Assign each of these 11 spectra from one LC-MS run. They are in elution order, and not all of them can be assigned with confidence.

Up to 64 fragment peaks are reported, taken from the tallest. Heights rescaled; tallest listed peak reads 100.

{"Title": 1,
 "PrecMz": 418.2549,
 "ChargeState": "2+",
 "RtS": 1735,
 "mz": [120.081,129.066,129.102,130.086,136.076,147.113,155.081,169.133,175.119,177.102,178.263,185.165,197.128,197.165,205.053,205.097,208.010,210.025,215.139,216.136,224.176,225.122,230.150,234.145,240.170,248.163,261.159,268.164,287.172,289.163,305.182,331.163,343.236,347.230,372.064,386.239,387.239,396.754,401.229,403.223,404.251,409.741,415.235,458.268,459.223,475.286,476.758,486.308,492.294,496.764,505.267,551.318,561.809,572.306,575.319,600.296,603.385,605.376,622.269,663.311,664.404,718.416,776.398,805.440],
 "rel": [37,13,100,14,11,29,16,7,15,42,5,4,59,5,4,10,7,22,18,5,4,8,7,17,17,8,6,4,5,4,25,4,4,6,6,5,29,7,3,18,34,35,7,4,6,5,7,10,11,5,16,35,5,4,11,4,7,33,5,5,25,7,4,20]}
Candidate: [Carbamyl]-KIFVGTK
Estimated confidence: low
Alternative assignments: K[Carbamyl]IFVGTK (very low)
Peaks accounted for (top candidate): 147.113 = y1; 248.163 = y2; 305.182 = y3; 404.251 = y4; 551.318 = y5; 664.404 = y6; 129.102 = y1-H2O; 130.086 = y1-NH3; 230.150 = y2-H2O; 287.172 = y3-H2O; 386.239 = y4-H2O; 268.164 = b2-NH3; 415.235 = b3-NH3; 409.741 = precursor-NH3^2+; 120.081 = F immonium

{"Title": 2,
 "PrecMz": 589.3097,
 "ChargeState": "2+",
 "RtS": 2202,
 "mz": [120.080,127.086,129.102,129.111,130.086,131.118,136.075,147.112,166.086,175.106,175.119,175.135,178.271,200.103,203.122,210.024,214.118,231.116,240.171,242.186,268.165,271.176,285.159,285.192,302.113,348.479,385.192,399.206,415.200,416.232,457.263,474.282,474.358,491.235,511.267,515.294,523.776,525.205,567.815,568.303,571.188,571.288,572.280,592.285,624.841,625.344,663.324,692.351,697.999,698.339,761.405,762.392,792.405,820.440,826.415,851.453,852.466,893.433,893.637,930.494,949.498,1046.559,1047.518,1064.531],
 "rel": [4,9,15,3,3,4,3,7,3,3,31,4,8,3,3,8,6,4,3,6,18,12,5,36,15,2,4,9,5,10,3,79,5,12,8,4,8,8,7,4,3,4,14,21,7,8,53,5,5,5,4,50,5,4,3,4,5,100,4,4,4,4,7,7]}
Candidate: IK[Carbamyl]MVATGVC[Carbamidomethyl]R
Estimated confidence: low
Alternative assignments: [Carbamyl]-IKMVATGVC[Carbamidomethyl]R (very low)
Peaks accounted for (top candidate): 175.119 = y1; 491.235 = y4; 592.285 = y5; 663.324 = y6; 762.392 = y7; 893.433 = y8; 1064.531 = y9; 285.192 = b2; 416.232 = b3; 268.165 = b2-NH3; 399.206 = b3-NH3; 285.159 = b5-NH3^2+; 203.122 = internal MV-CO; 231.116 = internal MV

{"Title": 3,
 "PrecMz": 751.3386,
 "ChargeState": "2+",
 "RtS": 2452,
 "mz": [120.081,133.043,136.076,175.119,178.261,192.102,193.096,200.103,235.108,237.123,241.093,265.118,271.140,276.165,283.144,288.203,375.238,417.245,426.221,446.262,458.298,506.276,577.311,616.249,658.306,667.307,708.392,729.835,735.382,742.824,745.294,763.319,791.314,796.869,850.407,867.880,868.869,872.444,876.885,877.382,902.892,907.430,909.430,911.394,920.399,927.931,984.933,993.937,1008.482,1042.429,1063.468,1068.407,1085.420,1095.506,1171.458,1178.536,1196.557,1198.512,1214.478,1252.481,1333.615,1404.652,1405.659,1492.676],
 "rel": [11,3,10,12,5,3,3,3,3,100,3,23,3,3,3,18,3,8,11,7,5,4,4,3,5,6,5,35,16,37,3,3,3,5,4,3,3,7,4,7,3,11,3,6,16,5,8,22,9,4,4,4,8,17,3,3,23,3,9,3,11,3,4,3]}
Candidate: [Carbamyl]-TNYNDRYDEIR
Estimated confidence: low
Peaks accounted for: 175.119 = y1; 288.203 = y2; 417.245 = y3; 426.221 = y6^2+; 1085.420 = b8; 1214.478 = b9; 1063.468 = y8-NH3; 241.093 = b2-H2O; 1068.407 = b8-NH3; 742.824 = precursor-NH3^2+; 136.076 = Y immonium

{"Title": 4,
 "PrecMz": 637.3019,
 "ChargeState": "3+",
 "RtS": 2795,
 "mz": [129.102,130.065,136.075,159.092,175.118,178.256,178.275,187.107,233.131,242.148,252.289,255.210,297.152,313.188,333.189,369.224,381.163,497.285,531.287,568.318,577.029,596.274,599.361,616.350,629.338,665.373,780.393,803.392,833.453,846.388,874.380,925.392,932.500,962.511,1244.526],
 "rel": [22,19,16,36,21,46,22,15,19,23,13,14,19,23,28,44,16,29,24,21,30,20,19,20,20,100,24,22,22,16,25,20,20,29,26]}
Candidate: M[Oxidation]LIEHDSTWDPAQPPR isolated at M+1
Estimated confidence: fairly high
Peaks accounted for: 175.118 = y1; 369.224 = y3; 497.285 = y4; 568.318 = y5; 665.373 = y6; 333.189 = y6^2+; 780.393 = y7; 1244.526 = b10; 233.131 = a2; 159.092 = W immonium

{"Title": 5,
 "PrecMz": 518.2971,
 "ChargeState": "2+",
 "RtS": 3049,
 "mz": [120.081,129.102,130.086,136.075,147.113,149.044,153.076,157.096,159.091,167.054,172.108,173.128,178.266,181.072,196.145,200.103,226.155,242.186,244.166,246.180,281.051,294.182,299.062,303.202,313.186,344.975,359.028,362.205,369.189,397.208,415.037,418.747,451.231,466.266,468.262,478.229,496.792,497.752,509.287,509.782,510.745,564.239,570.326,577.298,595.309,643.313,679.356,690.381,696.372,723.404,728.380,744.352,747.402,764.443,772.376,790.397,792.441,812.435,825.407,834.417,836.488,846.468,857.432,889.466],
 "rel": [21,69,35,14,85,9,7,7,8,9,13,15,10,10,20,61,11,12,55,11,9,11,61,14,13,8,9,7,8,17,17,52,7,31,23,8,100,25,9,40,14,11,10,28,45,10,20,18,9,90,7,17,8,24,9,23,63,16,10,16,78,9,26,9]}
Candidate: [Carbamyl]-GVLKEYGVK
Estimated confidence: fairly high
Peaks accounted for: 147.113 = y1; 246.180 = y2; 303.202 = y3; 466.266 = y4; 595.309 = y5; 723.404 = y6; 362.205 = y6^2+; 836.488 = y7; 418.747 = y7^2+; 200.103 = b2; 313.186 = b3; 570.326 = b5; 129.102 = y1-H2O; 130.086 = y1-NH3; 577.298 = y5-H2O; 172.108 = a2; 509.287 = precursor-H2O^2+; 509.782 = precursor-NH3^2+; 157.096 = internal GV; 242.186 = internal LK; 478.229 = internal KEYG; 136.075 = Y immonium

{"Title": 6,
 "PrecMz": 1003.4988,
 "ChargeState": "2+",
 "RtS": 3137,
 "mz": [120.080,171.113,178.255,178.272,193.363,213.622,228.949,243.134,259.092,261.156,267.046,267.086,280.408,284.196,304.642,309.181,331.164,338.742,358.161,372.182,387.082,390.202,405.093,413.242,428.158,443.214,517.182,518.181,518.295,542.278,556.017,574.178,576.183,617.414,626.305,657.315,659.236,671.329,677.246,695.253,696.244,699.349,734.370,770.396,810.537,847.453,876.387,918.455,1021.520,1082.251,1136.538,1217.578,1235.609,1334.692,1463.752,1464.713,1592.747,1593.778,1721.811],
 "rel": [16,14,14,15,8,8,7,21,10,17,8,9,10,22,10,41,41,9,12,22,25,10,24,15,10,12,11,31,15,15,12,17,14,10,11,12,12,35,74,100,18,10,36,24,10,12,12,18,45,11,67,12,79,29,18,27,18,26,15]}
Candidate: VALEEEVVDSSISEKENK isolated at M+1
Estimated confidence: high
Peaks accounted for: 261.156 = y2; 390.202 = y3; 518.295 = y4; 734.370 = y6; 847.453 = y7; 1021.520 = y9; 1136.538 = y10; 1235.609 = y11; 1334.692 = y12; 1592.747 = y14; 1721.811 = y15; 171.113 = b2; 284.196 = b3; 413.242 = b4; 542.278 = b5; 671.329 = b6; 770.396 = b7; 372.182 = y3-H2O; 1217.578 = y11-H2O; 358.161 = internal EEV; 443.214 = internal ALEE

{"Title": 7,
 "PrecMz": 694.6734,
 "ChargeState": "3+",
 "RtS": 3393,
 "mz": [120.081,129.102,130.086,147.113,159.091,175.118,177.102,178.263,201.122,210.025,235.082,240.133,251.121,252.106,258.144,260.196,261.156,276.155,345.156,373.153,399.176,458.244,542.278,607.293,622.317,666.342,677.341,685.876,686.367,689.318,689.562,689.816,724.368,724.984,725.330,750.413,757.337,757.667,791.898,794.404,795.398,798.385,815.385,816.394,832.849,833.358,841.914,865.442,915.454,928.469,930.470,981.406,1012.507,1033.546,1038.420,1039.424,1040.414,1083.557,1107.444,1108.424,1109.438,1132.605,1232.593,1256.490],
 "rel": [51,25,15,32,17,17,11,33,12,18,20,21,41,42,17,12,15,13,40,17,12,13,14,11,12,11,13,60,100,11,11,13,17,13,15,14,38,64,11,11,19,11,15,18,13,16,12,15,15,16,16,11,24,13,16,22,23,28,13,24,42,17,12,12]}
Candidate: NHFTVAQAEAFDKAFQEK isolated at M+1
Estimated confidence: high
Peaks accounted for: 147.113 = y1; 276.155 = y2; 622.317 = y5; 750.413 = y6; 865.442 = y7; 1012.507 = y8; 1083.557 = y9; 542.278 = y9^2+; 841.914 = y15^2+; 915.454 = y16^2+; 252.106 = b2; 399.176 = b3; 798.385 = b7; 129.102 = y1-H2O; 130.086 = y1-NH3; 258.144 = y2-H2O; 235.082 = b2-NH3; 120.081 = F immonium

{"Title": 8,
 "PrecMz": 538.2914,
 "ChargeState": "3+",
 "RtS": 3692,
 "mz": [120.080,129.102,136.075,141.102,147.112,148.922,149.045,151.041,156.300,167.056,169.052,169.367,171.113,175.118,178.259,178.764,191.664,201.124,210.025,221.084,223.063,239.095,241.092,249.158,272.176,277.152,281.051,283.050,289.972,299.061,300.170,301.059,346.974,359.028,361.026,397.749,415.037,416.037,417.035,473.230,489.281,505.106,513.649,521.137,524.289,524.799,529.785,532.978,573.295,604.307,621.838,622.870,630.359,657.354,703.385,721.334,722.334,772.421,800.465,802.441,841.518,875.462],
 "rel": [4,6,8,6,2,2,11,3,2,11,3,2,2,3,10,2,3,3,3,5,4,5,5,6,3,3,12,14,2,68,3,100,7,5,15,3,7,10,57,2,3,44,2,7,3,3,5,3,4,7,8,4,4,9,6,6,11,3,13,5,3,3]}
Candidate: LWAPTELVVN[Deamidated]GERK
Estimated confidence: medium
Peaks accounted for: 147.112 = y1; 489.281 = y4; 604.307 = y5; 703.385 = y6; 802.441 = y7; 621.838 = y11^2+; 657.354 = y12^2+; 300.170 = b2; 129.102 = y1-H2O; 272.176 = a2

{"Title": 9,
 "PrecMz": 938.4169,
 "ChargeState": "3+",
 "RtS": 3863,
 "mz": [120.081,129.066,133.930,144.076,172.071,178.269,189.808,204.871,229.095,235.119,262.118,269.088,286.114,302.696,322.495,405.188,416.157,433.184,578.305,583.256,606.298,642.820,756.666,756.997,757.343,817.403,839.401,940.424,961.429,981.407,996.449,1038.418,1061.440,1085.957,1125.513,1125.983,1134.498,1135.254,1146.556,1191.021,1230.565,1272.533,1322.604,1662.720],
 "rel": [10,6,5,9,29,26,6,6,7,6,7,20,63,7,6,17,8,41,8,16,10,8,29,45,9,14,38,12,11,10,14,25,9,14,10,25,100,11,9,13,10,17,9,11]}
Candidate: [Carbamyl]-QGGFLPGGGSLHSAMTPHGPDADC[Carbamidomethyl]FEK
Estimated confidence: low
Peaks accounted for: 583.256 = y4; 981.407 = y8; 1038.418 = y9; 1272.533 = y11; 1662.720 = y15; 1085.957 = y21^2+; 1134.498 = y22^2+; 1191.021 = y23^2+; 172.071 = b1; 229.095 = b2; 286.114 = b3; 433.184 = b4; 1125.983 = y22-NH3^2+; 269.088 = b3-NH3; 416.157 = b4-NH3; 144.076 = a1; 405.188 = a4; 235.119 = internal PH; 262.118 = internal GGF; 120.081 = F immonium

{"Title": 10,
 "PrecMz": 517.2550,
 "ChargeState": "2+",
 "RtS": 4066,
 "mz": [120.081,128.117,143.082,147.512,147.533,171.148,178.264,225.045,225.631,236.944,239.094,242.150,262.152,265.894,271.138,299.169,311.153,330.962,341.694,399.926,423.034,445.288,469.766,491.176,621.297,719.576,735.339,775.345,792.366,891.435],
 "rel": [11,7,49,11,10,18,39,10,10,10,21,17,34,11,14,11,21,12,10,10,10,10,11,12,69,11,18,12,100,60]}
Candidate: [Carbamyl]-VVGNPFDSR
Estimated confidence: medium
Peaks accounted for: 262.152 = y2; 621.297 = y5; 311.153 = y5^2+; 735.339 = y6; 792.366 = y7; 891.435 = y8; 143.082 = b1; 242.150 = b2; 299.169 = b3; 775.345 = y7-NH3; 271.138 = internal VGN; 120.081 = F immonium

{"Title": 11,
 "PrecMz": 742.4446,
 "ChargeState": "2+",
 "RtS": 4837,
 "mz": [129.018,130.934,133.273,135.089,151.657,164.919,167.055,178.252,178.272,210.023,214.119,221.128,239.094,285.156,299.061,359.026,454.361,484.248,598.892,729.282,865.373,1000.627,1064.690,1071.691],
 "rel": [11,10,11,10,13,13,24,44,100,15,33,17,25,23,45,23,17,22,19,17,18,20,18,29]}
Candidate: [Carbamyl]-AVAQAGTVGTLLIVK
Estimated confidence: very low
Peaks accounted for: 1000.627 = y10; 1071.691 = y11; 214.119 = b2; 285.156 = b3; 484.248 = b5

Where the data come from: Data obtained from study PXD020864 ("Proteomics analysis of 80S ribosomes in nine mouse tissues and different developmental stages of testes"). The sample comes from Mus musculus. Experimental condition: material: liver; time: adult; extract: 80S ribosome (monosome) proteins. Peptides were generated by digestion with trypsin. Mass spectrometer Orbitrap Fusion Lumos, fragmentation HCD.